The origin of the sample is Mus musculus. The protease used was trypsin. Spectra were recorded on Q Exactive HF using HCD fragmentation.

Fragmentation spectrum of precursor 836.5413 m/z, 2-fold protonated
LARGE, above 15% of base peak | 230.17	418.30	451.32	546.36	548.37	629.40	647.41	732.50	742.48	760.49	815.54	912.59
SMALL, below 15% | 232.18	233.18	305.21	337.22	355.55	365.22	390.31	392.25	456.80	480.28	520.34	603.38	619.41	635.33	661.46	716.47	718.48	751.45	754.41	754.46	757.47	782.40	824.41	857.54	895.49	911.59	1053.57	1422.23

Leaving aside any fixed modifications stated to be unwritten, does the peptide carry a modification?
Yes, a TMTpro tag on the N-terminus and a TMTpro tag on K10.

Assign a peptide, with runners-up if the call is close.
(+304.21)-LQTLPPGLPK(+304.21) [near certain]

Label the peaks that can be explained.
451.32 = y1, 548.37 = y2, 661.46 = y3, 718.48 = y4, 815.54 = y5, 912.59 = y6, 456.80 = y6++, 418.30 = b1, 546.36 = b2, 647.41 = b3, 760.49 = b4, 857.54 = b5, 629.40 = b3-H2O, 742.48 = b4-H2O, 390.31 = a1, 619.41 = a3, 732.50 = a4, 365.22 = LPPG internal, 305.21 = tag ion

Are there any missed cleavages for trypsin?
No missed sites.

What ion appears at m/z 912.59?
The annotation at m/z 912.59 is y6, which stands for the last 6 residues (PPGLPK), charge 1+.

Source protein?
Podocan (Podn, Q7TQ62), residues 443 to 452.